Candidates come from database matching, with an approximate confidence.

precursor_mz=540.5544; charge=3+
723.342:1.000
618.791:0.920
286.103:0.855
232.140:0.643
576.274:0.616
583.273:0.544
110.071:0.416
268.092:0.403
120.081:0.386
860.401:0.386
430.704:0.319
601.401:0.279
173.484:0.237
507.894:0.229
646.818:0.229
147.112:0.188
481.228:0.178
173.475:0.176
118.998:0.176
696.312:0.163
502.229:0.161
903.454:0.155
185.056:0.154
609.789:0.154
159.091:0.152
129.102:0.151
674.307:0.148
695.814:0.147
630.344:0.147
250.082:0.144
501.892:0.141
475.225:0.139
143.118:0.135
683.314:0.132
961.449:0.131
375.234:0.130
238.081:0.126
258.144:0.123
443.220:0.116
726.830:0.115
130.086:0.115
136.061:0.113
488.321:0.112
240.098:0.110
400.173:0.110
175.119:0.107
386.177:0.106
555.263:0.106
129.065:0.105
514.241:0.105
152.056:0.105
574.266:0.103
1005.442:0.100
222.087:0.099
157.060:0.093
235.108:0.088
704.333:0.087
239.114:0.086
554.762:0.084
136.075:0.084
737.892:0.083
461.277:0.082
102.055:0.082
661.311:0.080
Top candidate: S[Phospho]SEAGFTHFTQDGR, 0.85; alternatively SS[Phospho]EAGFTHFTQDGR, 0.10
PTMs: phosphorylation on S1
Elemental formula: C65H95N20O27P
Share of listed intensity explained: 61%
Bonds covered: 12 of 13
Protein match: Cyclic pyranopterin monophosphate synthase (moaC, T0C7I1)
Location: 2-15
Organism: Alicyclobacillus acidoterrestris
Observed mass: 1618.641 Da
Stretches of unproven order: Q11-D12
Assignments (first sequence): y6+ = 723.34; y11++ = 618.79; b3-H3PO4+ = 286.10; y2+ = 232.14; y5+ = 576.27; y10++ = 583.27; imm(H) = 110.07; imm(F) = 120.08; y7+ = 860.40; y7++ = 430.70; prec-H3PO4+++ = 507.89; y8++ = 481.23; y11-H2O++ = 609.79; y12-H2O++ = 674.31; y4+ = 475.23; y12++ = 683.31; y8+ = 961.45; y13++ = 726.83; b8-H3PO4++ = 400.17; y1+ = 175.12; y9++ isotope = 555.26; internal AG = 129.07; internal HFTQ = 514.24; y10-H2O++ = 574.27; b2-H3PO4+ = 157.06; internal TH = 239.11; y9++ = 554.76; imm(E) = 102.06

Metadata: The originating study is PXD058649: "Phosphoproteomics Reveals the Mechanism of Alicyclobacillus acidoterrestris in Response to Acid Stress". The sample comes from Alicyclobacillus acidoterrestris. Recorded for this sample: material: cells; medium: AAM medium. Peptides were generated by digestion with trypsin. Data were collected with HCD fragmentation on Q Exactive HF.